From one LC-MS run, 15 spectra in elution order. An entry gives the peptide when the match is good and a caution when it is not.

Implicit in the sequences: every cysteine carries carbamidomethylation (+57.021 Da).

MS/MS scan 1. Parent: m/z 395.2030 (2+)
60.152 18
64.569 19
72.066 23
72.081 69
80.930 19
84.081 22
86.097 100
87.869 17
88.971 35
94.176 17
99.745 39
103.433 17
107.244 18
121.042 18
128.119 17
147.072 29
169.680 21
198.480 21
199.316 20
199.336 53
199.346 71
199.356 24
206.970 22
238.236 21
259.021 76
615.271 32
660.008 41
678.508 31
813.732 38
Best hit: unassigned

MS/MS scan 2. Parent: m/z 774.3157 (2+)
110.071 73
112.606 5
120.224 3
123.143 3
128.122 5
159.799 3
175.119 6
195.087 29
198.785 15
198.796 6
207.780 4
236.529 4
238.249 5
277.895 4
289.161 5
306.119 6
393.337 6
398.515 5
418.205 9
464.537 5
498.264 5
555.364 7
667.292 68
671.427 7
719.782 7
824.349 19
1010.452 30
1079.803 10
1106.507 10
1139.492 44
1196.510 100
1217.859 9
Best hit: none found

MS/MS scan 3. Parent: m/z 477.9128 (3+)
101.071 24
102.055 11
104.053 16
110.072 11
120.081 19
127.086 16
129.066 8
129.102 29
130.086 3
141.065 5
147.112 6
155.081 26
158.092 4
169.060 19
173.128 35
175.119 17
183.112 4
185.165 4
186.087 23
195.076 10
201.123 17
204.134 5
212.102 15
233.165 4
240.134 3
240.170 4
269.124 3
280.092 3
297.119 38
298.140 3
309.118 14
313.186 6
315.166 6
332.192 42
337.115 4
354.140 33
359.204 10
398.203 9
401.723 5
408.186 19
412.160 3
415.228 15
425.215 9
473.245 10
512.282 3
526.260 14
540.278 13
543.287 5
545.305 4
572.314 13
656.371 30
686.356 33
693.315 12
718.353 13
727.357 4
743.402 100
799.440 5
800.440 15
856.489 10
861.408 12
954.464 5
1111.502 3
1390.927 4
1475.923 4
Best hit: no confident match
Part of the spectrum fits: GPINVNPSR, charge 2, m/z 477.26; its peaks: 155.081 is b2 | 175.119 is y1 | 359.204 is y3 | 473.245 is y4 | 572.314 is y5 | 686.356 is y6 | 799.440 is y7

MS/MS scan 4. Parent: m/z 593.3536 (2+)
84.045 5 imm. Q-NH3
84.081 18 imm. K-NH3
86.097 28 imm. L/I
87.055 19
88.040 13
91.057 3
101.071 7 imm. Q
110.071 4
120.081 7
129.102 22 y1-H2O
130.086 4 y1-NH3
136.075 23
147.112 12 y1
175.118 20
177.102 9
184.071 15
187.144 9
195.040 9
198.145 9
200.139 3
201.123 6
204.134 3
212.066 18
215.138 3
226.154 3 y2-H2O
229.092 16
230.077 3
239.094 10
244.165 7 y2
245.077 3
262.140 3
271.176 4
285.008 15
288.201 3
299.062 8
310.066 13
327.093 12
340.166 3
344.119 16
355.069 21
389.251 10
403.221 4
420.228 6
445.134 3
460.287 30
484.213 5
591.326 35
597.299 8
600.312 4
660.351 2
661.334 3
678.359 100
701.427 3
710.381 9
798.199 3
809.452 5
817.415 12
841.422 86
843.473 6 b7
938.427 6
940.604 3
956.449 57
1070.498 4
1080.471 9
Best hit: KLTVLCQVPK, 35%; alternatively something else, 65%
Apparently also in the isolation window: NNDYSMATIR, charge 2, m/z 592.77; its peaks: 175.118 is y1 | 229.092 is b2 | 288.201 is y2 | 344.119 is b3 | 389.251 is y3 | 460.287 is y4 | 591.326 is y5 | 678.359 is y6 | 841.422 is y7 | 956.449 is y8 | 1070.498 is y9

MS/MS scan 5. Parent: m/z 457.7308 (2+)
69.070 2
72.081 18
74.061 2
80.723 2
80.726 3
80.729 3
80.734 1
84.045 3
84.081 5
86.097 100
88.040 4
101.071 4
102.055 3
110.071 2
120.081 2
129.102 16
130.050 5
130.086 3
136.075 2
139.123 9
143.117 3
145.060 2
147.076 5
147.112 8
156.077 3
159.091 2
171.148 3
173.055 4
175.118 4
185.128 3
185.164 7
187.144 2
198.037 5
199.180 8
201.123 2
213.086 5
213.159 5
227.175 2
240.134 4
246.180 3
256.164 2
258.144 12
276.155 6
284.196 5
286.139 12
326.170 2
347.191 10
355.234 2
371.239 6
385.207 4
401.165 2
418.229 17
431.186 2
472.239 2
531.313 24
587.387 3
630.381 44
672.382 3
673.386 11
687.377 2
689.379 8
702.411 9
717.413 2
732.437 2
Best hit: not identified
Part of the spectrum fits: DGIVLAAEK, charge 2, m/z 458.26; its peaks: 147.112 is y1 | 173.055 is b2 | 276.155 is y2 | 286.139 is b3 | 347.191 is y3 | 385.207 is b4 | 418.229 is y4 | 531.313 is y5 | 630.381 is y6

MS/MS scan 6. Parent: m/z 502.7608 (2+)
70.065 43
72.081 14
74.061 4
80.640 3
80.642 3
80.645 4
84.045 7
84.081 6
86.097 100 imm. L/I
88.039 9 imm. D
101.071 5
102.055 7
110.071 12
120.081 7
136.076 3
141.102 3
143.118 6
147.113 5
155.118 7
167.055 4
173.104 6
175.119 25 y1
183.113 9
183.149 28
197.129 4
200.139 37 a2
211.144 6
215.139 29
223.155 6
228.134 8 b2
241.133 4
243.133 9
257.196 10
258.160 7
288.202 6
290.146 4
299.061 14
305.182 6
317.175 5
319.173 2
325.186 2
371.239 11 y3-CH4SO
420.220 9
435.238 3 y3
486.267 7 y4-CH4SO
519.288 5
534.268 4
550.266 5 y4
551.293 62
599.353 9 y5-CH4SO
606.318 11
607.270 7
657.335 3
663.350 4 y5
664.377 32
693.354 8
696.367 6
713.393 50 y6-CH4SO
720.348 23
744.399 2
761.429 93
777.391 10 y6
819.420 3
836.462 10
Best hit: NINLDIM[Oxidation]R, 50%; alternatively something else, 50%

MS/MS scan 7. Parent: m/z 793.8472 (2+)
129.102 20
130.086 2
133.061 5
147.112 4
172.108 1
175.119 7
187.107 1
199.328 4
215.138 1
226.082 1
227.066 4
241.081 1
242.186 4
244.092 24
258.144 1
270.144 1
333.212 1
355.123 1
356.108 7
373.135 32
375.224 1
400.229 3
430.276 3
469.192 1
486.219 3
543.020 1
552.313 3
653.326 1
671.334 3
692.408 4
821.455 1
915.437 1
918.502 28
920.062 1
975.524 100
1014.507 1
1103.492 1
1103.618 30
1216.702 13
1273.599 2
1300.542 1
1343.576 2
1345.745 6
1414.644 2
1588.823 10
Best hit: none found

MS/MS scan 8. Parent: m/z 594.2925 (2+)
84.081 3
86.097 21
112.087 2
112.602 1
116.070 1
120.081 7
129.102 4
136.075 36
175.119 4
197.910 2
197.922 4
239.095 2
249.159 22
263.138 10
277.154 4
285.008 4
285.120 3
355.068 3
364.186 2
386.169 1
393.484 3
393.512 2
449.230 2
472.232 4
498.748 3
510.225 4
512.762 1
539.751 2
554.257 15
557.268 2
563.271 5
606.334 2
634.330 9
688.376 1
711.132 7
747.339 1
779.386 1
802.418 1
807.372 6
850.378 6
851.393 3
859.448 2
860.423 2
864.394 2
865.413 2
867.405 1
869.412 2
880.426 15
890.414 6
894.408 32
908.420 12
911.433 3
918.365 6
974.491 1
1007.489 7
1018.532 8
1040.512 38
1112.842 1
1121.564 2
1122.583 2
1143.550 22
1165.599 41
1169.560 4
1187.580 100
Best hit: no peptide assigned

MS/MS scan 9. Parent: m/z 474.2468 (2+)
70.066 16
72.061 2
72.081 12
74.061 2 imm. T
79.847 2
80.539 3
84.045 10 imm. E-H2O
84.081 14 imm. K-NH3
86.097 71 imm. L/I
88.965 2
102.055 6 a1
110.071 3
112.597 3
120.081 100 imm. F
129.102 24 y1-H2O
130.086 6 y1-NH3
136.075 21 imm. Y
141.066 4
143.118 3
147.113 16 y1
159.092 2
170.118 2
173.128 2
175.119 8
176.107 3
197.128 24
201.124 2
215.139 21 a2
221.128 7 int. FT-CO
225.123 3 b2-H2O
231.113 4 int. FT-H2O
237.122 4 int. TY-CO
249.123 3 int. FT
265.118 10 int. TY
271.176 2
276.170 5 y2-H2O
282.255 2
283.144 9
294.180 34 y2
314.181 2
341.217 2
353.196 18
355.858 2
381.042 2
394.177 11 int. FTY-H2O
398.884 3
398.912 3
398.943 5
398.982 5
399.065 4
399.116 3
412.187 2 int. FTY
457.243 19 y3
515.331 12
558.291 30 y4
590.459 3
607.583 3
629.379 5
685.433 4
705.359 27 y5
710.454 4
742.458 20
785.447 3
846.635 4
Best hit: ELFTYFK, 90%

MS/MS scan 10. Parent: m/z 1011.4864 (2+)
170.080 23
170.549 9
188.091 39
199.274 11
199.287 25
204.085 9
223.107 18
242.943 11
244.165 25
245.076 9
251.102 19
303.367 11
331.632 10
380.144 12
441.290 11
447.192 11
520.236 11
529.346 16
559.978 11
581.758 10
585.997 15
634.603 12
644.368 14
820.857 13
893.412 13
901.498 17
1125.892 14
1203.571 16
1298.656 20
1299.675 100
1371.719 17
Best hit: no confident match

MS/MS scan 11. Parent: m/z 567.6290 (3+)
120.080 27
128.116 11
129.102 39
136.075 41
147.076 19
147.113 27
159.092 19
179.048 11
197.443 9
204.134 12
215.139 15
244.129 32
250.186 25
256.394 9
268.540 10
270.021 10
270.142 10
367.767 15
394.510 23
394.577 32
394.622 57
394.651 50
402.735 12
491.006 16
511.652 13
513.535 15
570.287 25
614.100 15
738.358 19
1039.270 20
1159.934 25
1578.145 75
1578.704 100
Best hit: none found

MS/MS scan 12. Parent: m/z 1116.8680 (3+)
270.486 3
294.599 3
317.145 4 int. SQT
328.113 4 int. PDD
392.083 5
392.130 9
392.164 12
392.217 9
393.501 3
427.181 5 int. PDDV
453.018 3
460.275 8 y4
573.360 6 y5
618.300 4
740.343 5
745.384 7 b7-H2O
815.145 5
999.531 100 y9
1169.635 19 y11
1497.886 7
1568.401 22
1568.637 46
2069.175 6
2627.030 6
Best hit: VFSQTSITEQELDEDNTNQGLPDDVIEALK, 60%; alternatively something else, 40%

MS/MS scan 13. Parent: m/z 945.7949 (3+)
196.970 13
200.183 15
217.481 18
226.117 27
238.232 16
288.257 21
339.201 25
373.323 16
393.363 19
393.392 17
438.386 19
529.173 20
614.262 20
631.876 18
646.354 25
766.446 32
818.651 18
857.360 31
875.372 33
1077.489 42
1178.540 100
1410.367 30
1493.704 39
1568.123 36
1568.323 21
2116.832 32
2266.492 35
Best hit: no confident match

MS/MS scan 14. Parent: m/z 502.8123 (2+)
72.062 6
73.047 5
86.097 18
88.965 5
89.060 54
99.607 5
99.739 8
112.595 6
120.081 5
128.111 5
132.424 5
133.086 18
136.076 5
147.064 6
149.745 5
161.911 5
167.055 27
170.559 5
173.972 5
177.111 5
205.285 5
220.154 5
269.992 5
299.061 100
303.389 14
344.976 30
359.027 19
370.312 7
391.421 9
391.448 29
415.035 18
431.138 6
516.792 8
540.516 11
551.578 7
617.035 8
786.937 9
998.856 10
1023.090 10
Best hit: unassigned

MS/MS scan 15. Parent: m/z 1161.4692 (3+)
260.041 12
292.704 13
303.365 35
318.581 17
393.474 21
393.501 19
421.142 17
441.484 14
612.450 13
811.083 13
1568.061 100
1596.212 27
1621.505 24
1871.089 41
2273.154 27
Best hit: unidentified

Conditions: Sampled organism(s): Schistosoma mansoni. Experimental condition: material: esophageal fragment of adult worm; time: adult, 45 days after mouse infection. The digestion used trypsin. The experiment used Q Exactive HF as its mass spectrometer.